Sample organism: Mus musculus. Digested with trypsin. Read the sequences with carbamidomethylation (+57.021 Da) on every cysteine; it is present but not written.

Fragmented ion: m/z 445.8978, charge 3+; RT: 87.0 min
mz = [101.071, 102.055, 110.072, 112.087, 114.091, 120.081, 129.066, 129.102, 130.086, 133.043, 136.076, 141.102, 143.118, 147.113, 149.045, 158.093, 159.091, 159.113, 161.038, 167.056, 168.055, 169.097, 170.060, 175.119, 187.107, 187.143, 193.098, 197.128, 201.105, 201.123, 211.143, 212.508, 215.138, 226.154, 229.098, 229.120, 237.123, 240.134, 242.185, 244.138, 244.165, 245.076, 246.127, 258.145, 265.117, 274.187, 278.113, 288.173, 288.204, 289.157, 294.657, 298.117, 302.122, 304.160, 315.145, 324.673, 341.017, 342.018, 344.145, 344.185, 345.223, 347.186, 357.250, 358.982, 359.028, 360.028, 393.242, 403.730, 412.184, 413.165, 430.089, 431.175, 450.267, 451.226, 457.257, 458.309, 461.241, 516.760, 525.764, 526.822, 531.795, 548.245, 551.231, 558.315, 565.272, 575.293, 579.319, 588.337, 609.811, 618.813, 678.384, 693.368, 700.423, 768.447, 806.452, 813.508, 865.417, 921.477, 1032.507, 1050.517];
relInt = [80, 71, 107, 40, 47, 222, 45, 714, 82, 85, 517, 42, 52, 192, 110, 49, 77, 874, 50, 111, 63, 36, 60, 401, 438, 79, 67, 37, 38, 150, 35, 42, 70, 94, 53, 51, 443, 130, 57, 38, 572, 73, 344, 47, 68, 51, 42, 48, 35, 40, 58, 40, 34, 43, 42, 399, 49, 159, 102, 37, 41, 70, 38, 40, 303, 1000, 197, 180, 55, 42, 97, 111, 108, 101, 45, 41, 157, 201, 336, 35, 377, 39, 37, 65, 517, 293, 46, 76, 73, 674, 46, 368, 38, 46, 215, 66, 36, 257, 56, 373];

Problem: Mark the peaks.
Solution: 175.119 y1; 304.160 y2; 451.226 y3; 565.272 y4; 693.368 y5; 347.186 y5(2+); 806.452 y6; 403.730 y6(2+); 921.477 y7; 461.241 y7(2+); 1050.517 y8; 525.764 y8(2+); 575.293 y9(2+); 618.813 y10(2+); 187.107 b2; 158.093 y1-17; 548.245 y4-17; 1032.507 y8-18; 516.760 y8-18(2+); 609.811 y10-18(2+); 169.097 b2-18; 159.113 a2; 344.145 internal VED; 431.175 internal SVED; 102.055 Imm-E; 112.087 Imm-R-17; 120.081 Imm-F

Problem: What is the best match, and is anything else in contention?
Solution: VSVEDLKNFER (prob. 90%)

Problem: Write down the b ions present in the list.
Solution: b2.

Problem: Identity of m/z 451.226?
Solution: The signal at m/z 451.226 corresponds to y3, namely the last 3 residues (FER), charge 1+.